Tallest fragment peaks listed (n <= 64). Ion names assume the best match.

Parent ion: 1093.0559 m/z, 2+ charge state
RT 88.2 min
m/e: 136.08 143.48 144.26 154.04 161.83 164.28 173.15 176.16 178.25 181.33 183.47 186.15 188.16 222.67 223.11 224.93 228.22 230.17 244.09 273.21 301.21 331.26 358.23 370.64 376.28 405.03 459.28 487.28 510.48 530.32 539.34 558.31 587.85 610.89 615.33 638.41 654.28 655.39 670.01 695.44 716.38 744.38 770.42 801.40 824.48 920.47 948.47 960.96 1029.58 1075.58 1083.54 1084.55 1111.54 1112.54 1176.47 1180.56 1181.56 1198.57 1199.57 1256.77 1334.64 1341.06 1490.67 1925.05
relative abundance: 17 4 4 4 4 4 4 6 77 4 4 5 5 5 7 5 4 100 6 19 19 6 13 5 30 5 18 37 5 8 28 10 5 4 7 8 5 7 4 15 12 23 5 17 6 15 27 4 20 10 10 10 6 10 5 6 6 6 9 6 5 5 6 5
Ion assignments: 230.17 (intact tag) | 487.28 (b3) | 376.28 (y1) | 539.34 (y2) | 948.47 (b8) | 744.38 (b6) | 273.21 (a1) | 301.21 (b1) | 459.28 (a3) | 801.40 (b7) | 136.08 (immonium Y) | 920.47 (a8) | 695.44 (y4) | 358.23 (b2) | 716.38 (a6) | 1084.55 (p-NH3²⁺) | 1083.54 (a9) | 558.31 (b4) | 530.32 (a4) | 638.41 (y3) | 615.33 (b5) | 1198.57 (b10) | 1181.56 (b10-H2O+i) | 244.09 (internal GEG) | 1490.67 (b12) | 1111.54 (b9) | 1180.56 (b10-H2O) | 824.48 (y5)
Top candidate: (tmt)-AGEAGEGFYSYEGVYK(tmt) (99%)
PTMs: a TMT 6/10/11-plex tag on the N-terminus and a TMT 6/10/11-plex tag on K16 | Molecular formula: C95[13C]8H147N19[15N]2O31 | Theoretical neutral mass: 2184.0781 Da | Mass error: +8.8 ppm | Cleavages seen: 15 of 15 | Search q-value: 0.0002 | Order not fixed by the main ion series: none

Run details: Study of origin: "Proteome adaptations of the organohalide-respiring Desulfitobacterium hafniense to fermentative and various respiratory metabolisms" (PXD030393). The sample was taken from Desulfitobacterium hafniense DCB-2. The sample: strain: DCB-2; material: cells; extract: OFF-Gel peptide fraction; fraction: 01. enzyme=trypsin. Fragment spectra were generated by HCD and measured on Orbitrap Fusion Lumos.